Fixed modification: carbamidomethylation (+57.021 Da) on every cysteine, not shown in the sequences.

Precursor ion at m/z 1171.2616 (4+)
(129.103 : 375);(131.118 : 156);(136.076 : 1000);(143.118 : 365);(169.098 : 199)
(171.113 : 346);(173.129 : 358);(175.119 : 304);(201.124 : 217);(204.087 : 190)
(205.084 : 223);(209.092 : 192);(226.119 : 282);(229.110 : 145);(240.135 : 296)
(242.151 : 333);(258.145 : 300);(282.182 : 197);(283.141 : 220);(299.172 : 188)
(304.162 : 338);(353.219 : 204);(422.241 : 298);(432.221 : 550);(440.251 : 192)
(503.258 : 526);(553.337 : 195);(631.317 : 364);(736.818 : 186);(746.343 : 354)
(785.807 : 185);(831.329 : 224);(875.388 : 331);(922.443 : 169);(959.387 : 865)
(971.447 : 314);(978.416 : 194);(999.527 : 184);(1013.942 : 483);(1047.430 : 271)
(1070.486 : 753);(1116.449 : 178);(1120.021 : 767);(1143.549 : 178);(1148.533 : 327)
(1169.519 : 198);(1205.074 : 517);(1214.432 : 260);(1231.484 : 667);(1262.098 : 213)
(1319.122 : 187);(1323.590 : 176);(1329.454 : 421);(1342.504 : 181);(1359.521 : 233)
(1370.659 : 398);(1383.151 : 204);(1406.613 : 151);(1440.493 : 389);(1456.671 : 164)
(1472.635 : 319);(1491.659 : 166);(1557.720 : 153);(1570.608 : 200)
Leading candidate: HNDYETAGAPLSGNM(+15.99)MHIAIVGINNQM(+15.99)SLLQDS(+79.97)GDEDQAQER
Estimated probability: 50%
Also possible: HNDYETAGAPLSGNMM(+15.99)HIAIVGINNQM(+15.99)SLLQDS(+79.97)GDEDQAQER, 45%
The peaks do not settle the modification site.
Protein: Acetyl-CoA carboxylase 1 (ACC1, Q38970) | Position in protein: 1160-1201
Assignments (first sequence):
- 175.119: y(1) +R
- 304.162: y(2) +E
- 432.221: y(3) +Q
- 503.258: y(4) +A
- 631.317: y(5) +Q
- 746.343: y(6) +D
- 875.388: y(7) +E
- 1047.430: y(9) +GD
- 1214.432: y(10) +S(+79.97)
- 1329.454: y(11) +D
- 1570.608: y(13) +LQ
- 785.807: y(13)²⁺
- 831.329: b(7)
- 959.387: b(9) +GA
- 1169.519: b(11) +PL
- 978.416: b(18)²⁺
- 1013.942: b(19)²⁺ +A
- 1070.486: b(20)²⁺ +I
- 1120.021: b(21)²⁺ +V
- 1148.533: b(22)²⁺ +G
- 1205.074: b(23)²⁺ +I
- 1262.098: b(24)²⁺ +N
- 1319.122: b(25)²⁺ +N
- 1383.151: b(26)²⁺ +Q
- 922.443: b(26)³⁺
- 1456.671: b(27)²⁺ +M(+15.99)
- 971.447: b(27)³⁺
- 1116.449: y(10)-H3PO4
- 1231.484: y(11)-H3PO4
- 1440.493: y(12)-NH3
- 1472.635: y(13)-H3PO4
- 736.818: y(13)-H3PO4²⁺
- 1491.659: b(28)-NH3²⁺
- 143.118: int. GI-CO
- 169.098: int. AP
- 171.113: int. GI
- 173.129: int. LS-CO
- 201.124: int. LS
- 226.119: int. GAP
- 240.135: int. LSG-H2O
- 242.151: int. LQ
- 258.145: int. LSG
- 282.182: int. APL
- 136.076: imm Y

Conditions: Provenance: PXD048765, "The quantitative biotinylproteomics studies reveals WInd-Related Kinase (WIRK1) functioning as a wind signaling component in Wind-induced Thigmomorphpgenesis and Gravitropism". Source organism: Arabidopsis thaliana. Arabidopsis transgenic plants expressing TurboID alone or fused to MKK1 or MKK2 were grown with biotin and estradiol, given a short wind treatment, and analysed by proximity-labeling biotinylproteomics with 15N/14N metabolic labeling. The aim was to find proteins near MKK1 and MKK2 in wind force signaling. Sample conditions: material: aerial parts; treatment: wind 4 m/s for 5 min; genotype: MKK1-TurboID transgenic. The instrument in this experiment was Orbitrap Fusion Lumos.